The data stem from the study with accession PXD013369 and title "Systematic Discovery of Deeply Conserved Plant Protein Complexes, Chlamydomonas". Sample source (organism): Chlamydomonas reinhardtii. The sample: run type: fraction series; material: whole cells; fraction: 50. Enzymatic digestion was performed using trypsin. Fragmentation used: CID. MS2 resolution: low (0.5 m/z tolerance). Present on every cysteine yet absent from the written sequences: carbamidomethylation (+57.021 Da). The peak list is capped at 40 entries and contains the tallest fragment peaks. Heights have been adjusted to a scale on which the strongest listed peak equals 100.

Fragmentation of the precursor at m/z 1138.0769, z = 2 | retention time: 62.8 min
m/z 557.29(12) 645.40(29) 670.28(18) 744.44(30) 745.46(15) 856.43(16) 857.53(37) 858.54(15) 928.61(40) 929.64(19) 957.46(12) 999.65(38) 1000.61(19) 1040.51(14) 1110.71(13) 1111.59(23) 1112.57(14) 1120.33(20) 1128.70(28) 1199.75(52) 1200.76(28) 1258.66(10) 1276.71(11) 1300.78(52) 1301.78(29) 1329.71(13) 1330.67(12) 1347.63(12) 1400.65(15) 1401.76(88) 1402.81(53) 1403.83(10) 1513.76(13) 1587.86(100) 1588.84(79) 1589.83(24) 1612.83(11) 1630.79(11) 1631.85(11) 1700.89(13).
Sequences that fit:
1) SVGSDEIWTTAEAALVEALNAK (almost certain)
Mods: none; Elemental formula: C99H159N25O36; Precursor error: +0.6 ppm; Cleavages seen: 11 of 21; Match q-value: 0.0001; From protein: threonine--tRNA ligase (CHLRE_10g421600v5, A0A2K3D985); Protein positions: 413-434; Observed mass: 2274.139 Da; Order taken from the database: S1-E6, E17-K22
Marked peaks: 645.40 -> y(6), 744.44 -> y(7), 857.53 -> y(8), 928.61 -> y(9), 999.65 -> y(10), 1128.70 -> y(11), 1199.75 -> y(12), 1300.78 -> y(13), 1401.76 -> y(14), 1587.86 -> y(15), 1700.89 -> y(16), 1276.71 -> b(12), 1347.63 -> b(13), 1630.79 -> b(16), 1110.71 -> y(11)-H2O, 1111.59 -> y(11)-NH3, 557.29 -> b(6)-H2O, 670.28 -> b(7)-H2O, 856.43 -> b(8)-H2O, 957.46 -> b(9)-H2O, 1258.66 -> b(12)-H2O, 1329.71 -> b(13)-H2O, 1400.65 -> b(14)-H2O, 1513.76 -> b(15)-H2O, 1612.83 -> b(16)-H2O, 745.46 -> y(7)+i, 858.54 -> y(8)+i, 929.64 -> y(9)+i, 1000.61 -> y(10)+i, 1112.57 -> y(11)-NH3+i, 1200.76 -> y(12)+i, 1301.78 -> y(13)+i, 1330.67 -> b(13)-H2O+i, 1402.81 -> y(14)+i, 1588.84 -> y(15)+i, 1631.85 -> b(16)+i